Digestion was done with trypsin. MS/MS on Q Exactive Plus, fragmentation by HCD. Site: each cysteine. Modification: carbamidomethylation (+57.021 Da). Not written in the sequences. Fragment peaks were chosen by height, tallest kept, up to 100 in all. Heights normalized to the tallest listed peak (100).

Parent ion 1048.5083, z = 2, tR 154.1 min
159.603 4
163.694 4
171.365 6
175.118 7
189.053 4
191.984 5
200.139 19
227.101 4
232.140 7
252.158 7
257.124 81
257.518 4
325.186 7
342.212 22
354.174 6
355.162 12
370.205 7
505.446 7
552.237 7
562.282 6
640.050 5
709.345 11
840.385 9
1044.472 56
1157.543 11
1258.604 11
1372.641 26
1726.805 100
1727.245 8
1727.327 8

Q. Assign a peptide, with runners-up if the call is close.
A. AANIPEQNTIGFMFACVGR (prob. 99%)

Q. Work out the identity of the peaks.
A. 175.12 = y1, 232.14 = y2, 562.28 = y5, 709.35 = y6, 840.39 = y7, 1044.47 = y9, 1157.54 = y10, 1258.60 = y11, 1372.64 = y12, 1726.81 = y15, 257.12 = b3, 370.21 = b4, 342.21 = a4, 227.10 = int(PE), 325.19 = int(NIP), 355.16 = int(PEQ)

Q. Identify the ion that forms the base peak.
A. mz=1726.805; ion=y15; description=the last 15 residues (PEQNTIGFMFACVGR), charge 1+

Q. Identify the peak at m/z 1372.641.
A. The peak at m/z 1372.641 belongs to y12, i.e. the last 12 residues (NTIGFMFACVGR), charge 1+.

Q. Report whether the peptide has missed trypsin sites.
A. No, none.

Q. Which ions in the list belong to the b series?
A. b3 and b4.